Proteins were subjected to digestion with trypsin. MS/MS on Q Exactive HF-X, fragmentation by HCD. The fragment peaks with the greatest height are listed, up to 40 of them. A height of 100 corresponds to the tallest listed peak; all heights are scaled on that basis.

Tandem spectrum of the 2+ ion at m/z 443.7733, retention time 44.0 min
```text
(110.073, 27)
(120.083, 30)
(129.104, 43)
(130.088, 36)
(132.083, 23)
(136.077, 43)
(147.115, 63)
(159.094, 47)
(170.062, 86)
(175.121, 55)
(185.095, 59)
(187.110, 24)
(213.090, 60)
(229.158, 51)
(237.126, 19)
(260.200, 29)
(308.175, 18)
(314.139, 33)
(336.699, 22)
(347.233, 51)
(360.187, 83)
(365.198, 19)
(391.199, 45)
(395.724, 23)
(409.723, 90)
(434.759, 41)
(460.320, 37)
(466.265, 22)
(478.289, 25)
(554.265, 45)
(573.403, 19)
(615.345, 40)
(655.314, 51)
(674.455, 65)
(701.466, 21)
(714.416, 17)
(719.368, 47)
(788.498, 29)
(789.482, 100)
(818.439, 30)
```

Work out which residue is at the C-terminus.
Lysine, K.

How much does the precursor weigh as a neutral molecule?
The calculation (m/z − 1.00728) × 2 returns 885.532 Da.

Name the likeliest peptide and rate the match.
PDTIISIK, probability 99%

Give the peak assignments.
  789.48 y7+
  674.46 y6+
  147.12 y1+
  213.09 b2+
  185.10 a2+
  347.23 y3+
  129.10 y1-H2O+
  460.32 y4+
  130.09 y1-NH3+
  314.14 b3+
  260.20 y2+
  573.40 y5+

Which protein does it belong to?
Chaperone protein DnaK (dnaK, A0AB35FWL2, Leuconostoc gelidum), residues 61 to 68; it is shared, with other genes numbering 1.

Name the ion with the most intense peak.
That peak, m/z 789.482, is y7+: the last 7 residues (DTIISIK), charge 1+.

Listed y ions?
y1, y2, y3, y4, y5, y6 and y7.